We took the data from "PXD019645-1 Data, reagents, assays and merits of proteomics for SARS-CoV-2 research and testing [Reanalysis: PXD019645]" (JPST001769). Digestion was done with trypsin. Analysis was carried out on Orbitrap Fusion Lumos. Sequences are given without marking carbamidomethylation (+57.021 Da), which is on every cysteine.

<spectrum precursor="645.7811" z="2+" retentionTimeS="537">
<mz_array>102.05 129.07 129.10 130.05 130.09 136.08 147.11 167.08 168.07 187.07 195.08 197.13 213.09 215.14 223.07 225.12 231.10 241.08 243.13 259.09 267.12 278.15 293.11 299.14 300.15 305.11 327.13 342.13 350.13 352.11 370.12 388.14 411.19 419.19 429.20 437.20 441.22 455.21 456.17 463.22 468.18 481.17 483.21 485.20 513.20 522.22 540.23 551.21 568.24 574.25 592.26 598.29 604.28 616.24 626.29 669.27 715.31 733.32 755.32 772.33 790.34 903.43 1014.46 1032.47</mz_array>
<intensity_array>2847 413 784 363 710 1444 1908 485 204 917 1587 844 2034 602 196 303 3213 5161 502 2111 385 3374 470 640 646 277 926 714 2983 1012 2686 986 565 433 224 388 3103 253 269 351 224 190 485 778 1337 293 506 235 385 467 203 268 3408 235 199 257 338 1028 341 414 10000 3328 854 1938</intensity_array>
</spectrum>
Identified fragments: y1 147.11, y2 278.15, y3 441.22, y4 604.28, y5 733.32, y6 790.34, y7 903.43, y8 1032.47, b2 259.09, b3 388.14, y1-H2O 129.10, y1-NH3 130.09, y5-H2O 715.31, y6-H2O 772.33, y8-H2O 1014.46, b2-H2O 241.08, b3-H2O 370.12, b4-H2O 483.21, b5-H2O 540.23, b6-H2O 669.27, a1 102.05, a2 231.10, internal GE 187.07, internal EL-CO 215.14, internal EL-H2O 225.12, internal EL 243.13, internal EY 293.11, internal YY-CO 299.14, internal ELG 300.15, internal YY 327.13, internal GEY 350.13, internal EELG 429.20, internal LGEY 463.22, internal GEYY 513.20, immonium Y 136.08
Rank 1: EEELGEYYMK, probability 0.99
Mods: none
Mass error: -0.7 ppm
Bonds covered: 8 of 9
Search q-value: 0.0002
Measured neutral mass: 1289.548 Da